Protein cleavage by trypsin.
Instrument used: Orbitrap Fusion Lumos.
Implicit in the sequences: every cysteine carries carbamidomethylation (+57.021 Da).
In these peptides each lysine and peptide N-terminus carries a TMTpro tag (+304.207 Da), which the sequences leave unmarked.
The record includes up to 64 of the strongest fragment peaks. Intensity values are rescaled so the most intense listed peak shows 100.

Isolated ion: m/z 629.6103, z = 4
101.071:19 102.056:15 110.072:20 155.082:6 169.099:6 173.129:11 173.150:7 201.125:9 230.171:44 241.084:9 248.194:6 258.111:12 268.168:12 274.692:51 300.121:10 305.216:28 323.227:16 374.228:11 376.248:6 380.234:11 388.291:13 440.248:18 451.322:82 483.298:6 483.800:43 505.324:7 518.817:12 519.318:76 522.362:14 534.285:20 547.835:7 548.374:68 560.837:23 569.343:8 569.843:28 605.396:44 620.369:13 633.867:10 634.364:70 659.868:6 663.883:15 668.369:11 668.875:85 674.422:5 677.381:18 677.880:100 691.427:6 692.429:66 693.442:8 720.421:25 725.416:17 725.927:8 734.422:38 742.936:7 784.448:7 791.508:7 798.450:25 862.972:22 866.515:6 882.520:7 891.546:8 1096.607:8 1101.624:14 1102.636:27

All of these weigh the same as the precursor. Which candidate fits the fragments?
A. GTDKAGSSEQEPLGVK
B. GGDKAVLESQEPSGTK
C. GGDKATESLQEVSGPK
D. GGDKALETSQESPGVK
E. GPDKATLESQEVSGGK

Select C (GGDKATESLQEVSGPK). Matches among the b and y ions: 2 for A, 4 for B, 14 for C, 8 for D and 1 for E.

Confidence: 0.99
Marked peaks:
677.88,b8++
668.88,b8-H2O++
451.32,y1+
519.32,b5++
634.36,b7++
548.37,y2+
692.43,y4+
274.69,y2++
605.40,y3+
483.80,b4++
734.42,b9++
569.84,b6++
305.22,cleaved tag
798.45,b10++
720.42,internal DKAT
560.84,b6-H2O++
862.97,b11++
534.29,b3+
101.07,Q immonium
725.42,b9-H2O++
102.06,E immonium
258.11,internal QE
173.13,internal SL-CO
201.13,internal SL
155.08,internal GP
674.42,y4-H2O+